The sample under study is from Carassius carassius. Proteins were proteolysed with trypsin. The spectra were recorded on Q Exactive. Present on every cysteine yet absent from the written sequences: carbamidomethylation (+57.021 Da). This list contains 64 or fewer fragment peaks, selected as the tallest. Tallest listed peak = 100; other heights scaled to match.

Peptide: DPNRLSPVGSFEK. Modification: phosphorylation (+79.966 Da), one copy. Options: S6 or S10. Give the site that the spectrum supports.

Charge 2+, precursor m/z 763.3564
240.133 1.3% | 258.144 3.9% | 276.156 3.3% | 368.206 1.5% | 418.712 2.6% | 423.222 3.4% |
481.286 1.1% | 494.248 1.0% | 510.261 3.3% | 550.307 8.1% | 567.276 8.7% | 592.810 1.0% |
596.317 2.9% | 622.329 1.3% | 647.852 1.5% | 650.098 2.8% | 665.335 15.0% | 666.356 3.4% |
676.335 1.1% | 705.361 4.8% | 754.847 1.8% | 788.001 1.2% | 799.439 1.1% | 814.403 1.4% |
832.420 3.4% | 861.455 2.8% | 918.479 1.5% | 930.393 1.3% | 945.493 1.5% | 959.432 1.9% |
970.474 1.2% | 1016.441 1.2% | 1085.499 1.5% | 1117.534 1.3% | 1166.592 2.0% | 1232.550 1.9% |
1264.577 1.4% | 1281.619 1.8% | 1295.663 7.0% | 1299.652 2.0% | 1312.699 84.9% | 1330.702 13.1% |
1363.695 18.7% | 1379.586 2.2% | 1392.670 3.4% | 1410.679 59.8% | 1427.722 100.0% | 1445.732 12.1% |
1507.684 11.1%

S6 carries the modification: DPNRLS[Phospho]PVGSFEK. The signal assigned to y4+ at 510.261, y5+ at 567.276 and y6+ at 666.356 is compatible with S6 and not with S10.

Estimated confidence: 99%
Fragment annotation:
258.144 y2-H2O+
276.156 y2+
368.206 int(PNR)
423.222 y3+
481.286 int(PNRL)
510.261 y4+
567.276 y5+
596.317 b5+
665.335 b6-H3PO4+
666.356 y6+
754.847 p-NH3++
832.420 y8-H3PO4+
861.455 b8-H3PO4+
918.479 b9-H3PO4+
930.393 y8+
945.493 y9-H3PO4+
959.432 b8+
1016.441 b9+
1232.550 b11-H2O+
1281.619 b12-H3PO4+
1312.699 y12-H3PO4+
1379.586 b12+
1392.670 y12-H2O+
1410.679 y12+